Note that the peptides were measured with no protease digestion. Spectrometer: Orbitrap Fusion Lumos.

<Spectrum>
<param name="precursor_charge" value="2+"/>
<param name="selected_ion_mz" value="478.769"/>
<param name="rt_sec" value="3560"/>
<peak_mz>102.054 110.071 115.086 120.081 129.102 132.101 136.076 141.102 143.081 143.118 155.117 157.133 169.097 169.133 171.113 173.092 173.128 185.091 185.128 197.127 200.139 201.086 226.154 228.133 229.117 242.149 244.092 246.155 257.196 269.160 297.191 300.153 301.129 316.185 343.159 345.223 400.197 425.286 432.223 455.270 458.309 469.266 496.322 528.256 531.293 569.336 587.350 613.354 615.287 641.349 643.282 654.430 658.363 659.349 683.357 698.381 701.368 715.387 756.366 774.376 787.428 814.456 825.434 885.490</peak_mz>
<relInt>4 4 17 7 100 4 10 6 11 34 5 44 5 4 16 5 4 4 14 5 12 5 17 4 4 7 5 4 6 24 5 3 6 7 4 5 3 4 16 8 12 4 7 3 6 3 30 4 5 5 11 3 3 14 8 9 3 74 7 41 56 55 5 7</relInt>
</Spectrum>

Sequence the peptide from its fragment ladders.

The 2+ precursor at m/z 478.769 corresponds to a neutral mass of 955.523 Da.

The y series is read from the C-terminus and starts from water plus a proton (19.018):
y1 132.101: +113.083 = L/I
y3 316.185: +184.084 = a gap that could be P + S
y5 658.363: +342.178 = a gap that could be R + W
y6 715.387: +57.024 = G
y7 814.456: +99.069 = V
y8 885.490: +71.034 = A
Going from the last y ion to the whole peptide (MH+): 71.04 = A

b ladder, read from the N-terminal end, beginning with a proton (1.007):
b2 143.081: +142.074 = a gap consistent with A + A
b3 242.149: +99.068 = V
b5 455.270: +213.121 = a gap that could be G + R, or N + V
b6 641.349: +186.079 = W
b8 825.434: +184.085 = a gap that could be P + S
What is left from the last b ion to MH+ less water: 113.09 = L/I

From b 455.270, y 658.363 and the neutral mass: 156.10 = R

What the steps support is AAVGRW[gap 184.085]L; they leave the rest open. Any L could be I.

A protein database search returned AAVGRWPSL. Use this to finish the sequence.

- PS: calculated 184.085, observed 184.085
Whole peptide: calculated 955.524 Da, measured 955.523.

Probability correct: 0.99
Peaks accounted for: 715.387 y6+, 814.456 y7+, 115.086 a2+, 143.081 b2+, 455.270 b5+, 316.185 y3+, 242.149 b3+, 885.490 y8+, 641.349 b6+, 825.434 b8+, 613.354 a6+, 228.133 internal AVG, 132.101 y1+, 658.363 y5+